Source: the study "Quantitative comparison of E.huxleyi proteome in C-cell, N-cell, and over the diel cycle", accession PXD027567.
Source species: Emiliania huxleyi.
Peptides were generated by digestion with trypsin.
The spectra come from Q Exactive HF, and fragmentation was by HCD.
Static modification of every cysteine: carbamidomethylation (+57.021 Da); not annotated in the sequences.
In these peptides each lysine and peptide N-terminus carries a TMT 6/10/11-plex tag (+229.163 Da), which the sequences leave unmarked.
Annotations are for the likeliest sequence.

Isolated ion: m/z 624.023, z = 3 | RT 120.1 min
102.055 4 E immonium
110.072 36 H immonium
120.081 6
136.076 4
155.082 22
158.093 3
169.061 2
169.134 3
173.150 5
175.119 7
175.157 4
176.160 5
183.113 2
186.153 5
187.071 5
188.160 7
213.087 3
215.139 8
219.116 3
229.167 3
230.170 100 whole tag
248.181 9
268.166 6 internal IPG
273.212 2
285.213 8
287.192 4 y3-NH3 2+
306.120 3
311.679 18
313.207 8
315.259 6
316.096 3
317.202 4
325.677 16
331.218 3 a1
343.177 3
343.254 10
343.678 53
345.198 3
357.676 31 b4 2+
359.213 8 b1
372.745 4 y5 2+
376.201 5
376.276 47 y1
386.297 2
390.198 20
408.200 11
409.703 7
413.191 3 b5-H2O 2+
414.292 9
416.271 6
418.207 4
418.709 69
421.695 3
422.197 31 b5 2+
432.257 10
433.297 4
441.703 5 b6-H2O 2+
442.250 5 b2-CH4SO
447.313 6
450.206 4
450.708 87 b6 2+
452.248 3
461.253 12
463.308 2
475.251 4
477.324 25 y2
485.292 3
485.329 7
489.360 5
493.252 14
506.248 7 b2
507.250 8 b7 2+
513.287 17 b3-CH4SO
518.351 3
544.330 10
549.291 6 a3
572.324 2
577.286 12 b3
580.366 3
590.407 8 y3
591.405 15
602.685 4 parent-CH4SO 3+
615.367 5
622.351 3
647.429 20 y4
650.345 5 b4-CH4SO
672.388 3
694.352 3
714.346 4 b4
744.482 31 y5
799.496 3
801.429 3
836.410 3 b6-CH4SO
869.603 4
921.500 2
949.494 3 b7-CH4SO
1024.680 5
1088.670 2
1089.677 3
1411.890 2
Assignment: EM[Oxidation]AHEGLIPGLTK
Probability correct: 99%
Modified residues: oxidation on M2 | Theoretical neutral mass: 1869.0436 Da | Cleavages seen: 12 of 12 | Protein match: Small ribosomal subunit protein uS14c (rps14, Q4G393) | Protein positions: 85-97 | Species: Emiliania huxleyi | Precursor neutral mass: 1869.047 Da | Residues the ladder does not order: none